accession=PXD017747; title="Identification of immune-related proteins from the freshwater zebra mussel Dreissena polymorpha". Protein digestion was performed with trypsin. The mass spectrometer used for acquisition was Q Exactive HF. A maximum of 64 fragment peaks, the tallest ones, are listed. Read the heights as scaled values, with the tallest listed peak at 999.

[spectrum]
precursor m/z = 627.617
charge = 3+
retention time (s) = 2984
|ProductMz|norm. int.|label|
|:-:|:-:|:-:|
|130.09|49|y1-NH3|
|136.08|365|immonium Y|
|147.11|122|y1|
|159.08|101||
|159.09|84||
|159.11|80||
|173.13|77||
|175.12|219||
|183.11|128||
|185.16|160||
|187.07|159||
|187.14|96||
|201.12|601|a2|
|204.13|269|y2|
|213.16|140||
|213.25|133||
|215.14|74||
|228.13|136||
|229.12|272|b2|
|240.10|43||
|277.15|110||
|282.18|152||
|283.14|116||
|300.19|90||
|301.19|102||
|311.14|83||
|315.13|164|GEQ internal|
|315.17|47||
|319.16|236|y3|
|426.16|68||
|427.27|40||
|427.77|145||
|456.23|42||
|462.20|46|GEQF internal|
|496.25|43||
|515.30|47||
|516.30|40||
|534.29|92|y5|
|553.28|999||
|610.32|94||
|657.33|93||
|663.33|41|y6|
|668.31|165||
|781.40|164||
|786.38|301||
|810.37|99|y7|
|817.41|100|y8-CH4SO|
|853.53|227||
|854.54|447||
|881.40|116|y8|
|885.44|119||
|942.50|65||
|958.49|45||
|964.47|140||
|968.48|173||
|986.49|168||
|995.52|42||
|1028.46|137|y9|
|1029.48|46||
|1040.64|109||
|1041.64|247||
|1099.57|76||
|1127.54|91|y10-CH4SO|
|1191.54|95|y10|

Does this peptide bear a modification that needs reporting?
Yes. Mods: oxidation on M10 and deamidation on N14.

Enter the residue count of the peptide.
A total of 16 residues.

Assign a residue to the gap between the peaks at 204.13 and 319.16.
Delta = 115.03; match: asparagine (N) with deamidation (residue mass 115.03).

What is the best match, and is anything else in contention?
{"VEGEQFYFAM(ox)ESKN(deam)GK": "99%"}

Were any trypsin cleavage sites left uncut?
1 altogether: after K13.

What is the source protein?
Uncharacterized protein (DPMN_154696, A0A9D4JAM8), residues 37 to 52.